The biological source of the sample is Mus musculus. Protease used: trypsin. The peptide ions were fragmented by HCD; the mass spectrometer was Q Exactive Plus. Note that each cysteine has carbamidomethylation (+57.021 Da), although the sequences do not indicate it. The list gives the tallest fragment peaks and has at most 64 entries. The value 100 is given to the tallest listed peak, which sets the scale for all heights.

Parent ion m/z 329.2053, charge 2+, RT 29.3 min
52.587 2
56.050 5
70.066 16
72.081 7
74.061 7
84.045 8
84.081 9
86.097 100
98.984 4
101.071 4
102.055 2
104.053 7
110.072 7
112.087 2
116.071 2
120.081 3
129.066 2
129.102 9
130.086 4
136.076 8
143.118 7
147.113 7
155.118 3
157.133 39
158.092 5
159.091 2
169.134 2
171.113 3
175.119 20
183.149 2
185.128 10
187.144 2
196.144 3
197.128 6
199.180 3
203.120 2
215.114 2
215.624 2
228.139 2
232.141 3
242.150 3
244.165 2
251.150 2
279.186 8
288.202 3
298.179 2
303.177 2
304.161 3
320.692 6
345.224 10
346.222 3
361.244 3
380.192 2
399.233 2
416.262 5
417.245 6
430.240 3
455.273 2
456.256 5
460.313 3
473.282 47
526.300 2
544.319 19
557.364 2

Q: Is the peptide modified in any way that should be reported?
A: No modification to report.

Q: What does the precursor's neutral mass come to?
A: Neutral mass = 2 × (m/z − 1.00728) = 656.396 Da.

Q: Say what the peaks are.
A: 175.119 y1 | 232.141 y2 | 345.224 y3 | 416.262 y4 | 473.282 y5 | 544.319 y6 | 185.128 b2 | 242.150 b3 | 158.092 y1-NH3 | 215.114 y2-NH3 | 399.233 y4-NH3 | 456.256 y5-NH3 | 157.133 a2 | 320.692 p-NH3(2+) | 101.071 AG-CO internal | 129.066 AG internal | 143.118 LG-CO internal | 171.113 LG internal | 86.097 imm(L/I) | 112.087 imm(R-NH3)

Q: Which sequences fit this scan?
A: LAGALGR (prob. 99%)

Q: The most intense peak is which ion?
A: You are looking at imm(L/I) at m/z 86.097, which corresponds to the immonium ion of leucine or isoleucine.